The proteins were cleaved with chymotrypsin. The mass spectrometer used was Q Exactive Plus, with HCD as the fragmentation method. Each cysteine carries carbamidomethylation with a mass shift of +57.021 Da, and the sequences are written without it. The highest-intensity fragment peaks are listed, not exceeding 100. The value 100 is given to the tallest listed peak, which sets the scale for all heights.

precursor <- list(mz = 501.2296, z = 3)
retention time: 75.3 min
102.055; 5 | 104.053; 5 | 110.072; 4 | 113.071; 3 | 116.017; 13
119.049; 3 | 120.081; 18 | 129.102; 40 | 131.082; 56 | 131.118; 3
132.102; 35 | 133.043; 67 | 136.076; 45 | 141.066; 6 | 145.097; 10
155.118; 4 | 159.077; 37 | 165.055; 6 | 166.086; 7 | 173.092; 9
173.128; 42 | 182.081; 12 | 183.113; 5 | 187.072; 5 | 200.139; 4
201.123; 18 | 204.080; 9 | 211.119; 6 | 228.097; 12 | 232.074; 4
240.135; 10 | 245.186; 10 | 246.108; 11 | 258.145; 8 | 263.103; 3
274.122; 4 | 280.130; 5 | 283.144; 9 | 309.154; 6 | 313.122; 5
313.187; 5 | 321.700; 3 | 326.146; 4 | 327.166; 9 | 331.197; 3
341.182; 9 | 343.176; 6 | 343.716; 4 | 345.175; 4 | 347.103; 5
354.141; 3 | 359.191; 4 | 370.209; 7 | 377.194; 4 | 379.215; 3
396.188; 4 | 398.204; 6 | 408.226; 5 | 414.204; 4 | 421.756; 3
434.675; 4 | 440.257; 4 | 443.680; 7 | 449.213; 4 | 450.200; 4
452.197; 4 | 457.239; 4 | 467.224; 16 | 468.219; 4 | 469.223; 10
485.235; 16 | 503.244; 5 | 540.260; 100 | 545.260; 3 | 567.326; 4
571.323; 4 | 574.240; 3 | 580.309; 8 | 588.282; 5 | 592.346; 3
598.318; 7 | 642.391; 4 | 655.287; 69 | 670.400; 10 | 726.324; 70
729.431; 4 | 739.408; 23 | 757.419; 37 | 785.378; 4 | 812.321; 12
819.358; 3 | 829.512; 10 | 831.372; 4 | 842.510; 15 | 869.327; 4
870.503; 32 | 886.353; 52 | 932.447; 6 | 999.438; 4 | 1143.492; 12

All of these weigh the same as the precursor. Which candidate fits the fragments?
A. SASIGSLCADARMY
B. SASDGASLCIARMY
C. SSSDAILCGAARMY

Option A: SASIGSLCADARMY.

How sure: almost certain
Explained peaks: 540.26 [y4], 726.32 [y6], 655.29 [y5], 133.04 [Imm-C(cam)], 131.08 [a2], 886.35 [y7], 136.08 [Imm-Y], 173.13 [SI-CO internal], 159.08 [b2], 201.12 [SI internal], 485.24 [b6-H2O], 1143.49 [y10], 228.10 [b3-H2O], 182.08 [y1], 246.11 [b3], 469.22 [y3], 240.14 [SIG-H2O internal], 341.18 [b4-H2O], 204.08 [CA-CO internal], 258.15 [SIG internal], 443.68 [y7²⁺], 598.32 [b7-H2O], 398.20 [b5-H2O], 141.07 [b2-H2O], 347.10 [CAD internal], 313.12 [y2], 187.07 [AD internal], 183.11 [SI-H2O internal], 503.24 [b6], 104.05 [Imm-M], 345.18 [SIGS internal], 359.19 [b4], 869.33 [y7-NH3], 232.07 [CA internal], 434.68 [y7-H2O²⁺], 999.44 [y8], 452.20 [y3-NH3], 274.12 [LC internal], 331.20 [a4]